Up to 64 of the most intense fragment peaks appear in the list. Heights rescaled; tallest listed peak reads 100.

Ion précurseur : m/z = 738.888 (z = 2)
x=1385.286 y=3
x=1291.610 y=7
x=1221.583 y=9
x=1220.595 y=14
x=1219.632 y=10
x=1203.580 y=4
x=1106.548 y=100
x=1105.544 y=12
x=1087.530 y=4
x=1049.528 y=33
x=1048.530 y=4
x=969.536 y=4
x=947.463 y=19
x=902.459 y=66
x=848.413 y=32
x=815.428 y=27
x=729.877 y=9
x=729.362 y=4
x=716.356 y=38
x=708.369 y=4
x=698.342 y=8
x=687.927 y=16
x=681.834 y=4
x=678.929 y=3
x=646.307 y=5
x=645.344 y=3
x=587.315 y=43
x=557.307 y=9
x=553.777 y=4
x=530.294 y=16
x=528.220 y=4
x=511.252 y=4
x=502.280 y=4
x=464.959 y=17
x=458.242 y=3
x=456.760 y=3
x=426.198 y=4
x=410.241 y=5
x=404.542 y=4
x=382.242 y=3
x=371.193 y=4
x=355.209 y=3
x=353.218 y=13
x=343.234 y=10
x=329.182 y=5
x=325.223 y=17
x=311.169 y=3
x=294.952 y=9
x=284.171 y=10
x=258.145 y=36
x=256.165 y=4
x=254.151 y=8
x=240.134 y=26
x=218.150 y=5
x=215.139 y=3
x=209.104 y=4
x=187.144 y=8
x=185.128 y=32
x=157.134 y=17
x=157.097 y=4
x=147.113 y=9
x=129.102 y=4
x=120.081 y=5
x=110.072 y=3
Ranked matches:
1) VGTLGFSVEGPSQAK 99%
Formula: C65H105N17O22
Matched intensity: 60%
Cleavages seen: 11 of 14
Order not shown by the fragments: V1-G2, P11-Q13
Peak assignments: 120.081: imm F, 129.102: a2, 147.113: y1, 157.097: b2, 187.144: int TL-CO, 215.139: int TL, 218.150: y2, 240.134: b3-H2O, 258.145: b3, 329.182: y3-NH3, 353.218: b4-H2O, 410.241: b5-H2O, 530.294: y5, 553.777: y11^2, 557.307: b6-H2O, 587.315: y6, 698.342: y7-H2O, 716.356: y7, 729.877: parent-H2O^2, 815.428: y8, 902.459: y9, 1049.528: y10, 1106.548: y11, 1219.632: y12
Probably mixed in: LAADGTVMNTFAHK/2 at m/z 738.37, with 185.128: b2, 256.165: b3, 284.171: y2, 355.209: y3, 371.193: b4, 502.280: y4, 848.413: y7, 1048.530: y9, 1105.544: y10, 1291.610: y12

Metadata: The material is from Homo sapiens. Fragmentation method: HCD.